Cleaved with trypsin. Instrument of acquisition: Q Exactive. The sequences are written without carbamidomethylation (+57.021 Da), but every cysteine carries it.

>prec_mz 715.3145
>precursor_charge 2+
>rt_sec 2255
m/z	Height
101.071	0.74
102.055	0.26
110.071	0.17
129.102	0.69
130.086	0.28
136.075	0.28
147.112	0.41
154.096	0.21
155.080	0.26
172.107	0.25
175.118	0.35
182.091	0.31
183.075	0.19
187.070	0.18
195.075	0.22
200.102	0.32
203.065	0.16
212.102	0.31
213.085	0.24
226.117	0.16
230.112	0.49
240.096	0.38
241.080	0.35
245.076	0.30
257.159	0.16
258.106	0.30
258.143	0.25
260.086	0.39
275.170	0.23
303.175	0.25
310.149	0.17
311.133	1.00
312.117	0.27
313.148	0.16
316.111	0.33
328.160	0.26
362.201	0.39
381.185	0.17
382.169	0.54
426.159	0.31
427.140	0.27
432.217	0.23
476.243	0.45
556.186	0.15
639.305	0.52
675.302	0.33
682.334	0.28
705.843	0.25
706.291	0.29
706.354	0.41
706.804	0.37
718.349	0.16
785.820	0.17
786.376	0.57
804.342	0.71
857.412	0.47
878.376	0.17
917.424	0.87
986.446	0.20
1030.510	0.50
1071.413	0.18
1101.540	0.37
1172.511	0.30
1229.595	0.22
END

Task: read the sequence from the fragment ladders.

The precursor ion (m/z 715.3145, charge 2+) has a neutral mass of 1428.614 Da.

y ions in order from the C-terminus, measured from water plus a proton (19.018):
y1 147.112: +128.094 = K
y2 275.170: +128.058 = Q
y3 362.201: +87.031 = S
y4 476.243: +114.042 = N
y5 639.305: +163.062 = Y
y6 786.376: +147.071 = F
y7 857.412: +71.036 = A
y8 986.446: +129.034 = E
y ion 1172.511: +186.065 = perhaps W, or A + D, or E + G (order unknown)
Gap between the last y ion and the whole peptide (MH+): 257.11 = perhaps A + W, or E + Q (order unknown)

These steps get as far as (257.11 Da)(186.065 Da)EAFYNSQK, leaving the gaps open.

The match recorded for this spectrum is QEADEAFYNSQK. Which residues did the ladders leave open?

QE accounts for the 257.11 gap (calc. 257.101).
AD accounts for the 186.065 gap (calc. 186.064).
The whole peptide comes to 1428.616 Da, against 1428.614 measured.

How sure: very high, 99%
Marked peaks: 147.112 [y1+], 275.170 [y2+], 362.201 [y3+], 476.243 [y4+], 639.305 [y5+], 786.376 [y6+], 857.412 [y7+], 986.446 [y8+], 1172.511 [y10+], 258.106 [b2+], 129.102 [y1-H2O+], 130.086 [y1-NH3+], 257.159 [y2-H2O+], 258.143 [y2-NH3+], 240.096 [b2-H2O+], 241.080 [b2-NH3+], 311.133 [b3-H2O+], 312.117 [b3-NH3+], 426.159 [b4-H2O+], 427.140 [b4-NH3+], 556.186 [b5-NH3+], 101.071 [a1+], 230.112 [a2+], 706.804 [parent-NH3++], 187.070 [internal AD], 245.076 [internal DE], 316.111 [internal EAD], 102.055 [imm E], 136.075 [imm Y]